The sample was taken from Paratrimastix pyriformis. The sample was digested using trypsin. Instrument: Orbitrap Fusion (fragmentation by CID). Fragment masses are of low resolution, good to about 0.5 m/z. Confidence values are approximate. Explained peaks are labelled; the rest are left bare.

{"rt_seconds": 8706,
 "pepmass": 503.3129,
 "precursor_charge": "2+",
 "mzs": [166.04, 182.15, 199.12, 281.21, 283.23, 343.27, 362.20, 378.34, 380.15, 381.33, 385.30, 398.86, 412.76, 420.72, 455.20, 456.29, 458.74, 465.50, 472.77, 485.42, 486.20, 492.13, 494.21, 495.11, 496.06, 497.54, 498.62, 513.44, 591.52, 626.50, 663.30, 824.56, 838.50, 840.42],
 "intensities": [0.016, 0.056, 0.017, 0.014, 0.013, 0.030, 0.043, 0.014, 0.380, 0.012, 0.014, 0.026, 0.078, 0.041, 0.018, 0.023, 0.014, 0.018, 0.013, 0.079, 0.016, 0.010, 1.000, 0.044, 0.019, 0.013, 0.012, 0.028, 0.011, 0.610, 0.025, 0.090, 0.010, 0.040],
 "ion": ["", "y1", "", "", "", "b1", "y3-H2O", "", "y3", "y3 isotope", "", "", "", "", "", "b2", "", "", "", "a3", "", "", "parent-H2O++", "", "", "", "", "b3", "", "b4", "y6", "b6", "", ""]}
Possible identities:
1. [TMT6plex]-LLGLPTY: 0.99
Chemical formula: C46[13C]4H81N8[15N]O12 | Calculated mass: 1004.6109 Da | Precursor error: +0.3 ppm | Matched intensity: 83% | Precursor neutral mass: 1004.611 Da | Termini: one end was not made by the enzyme | Stretches of unproven order: P5-T6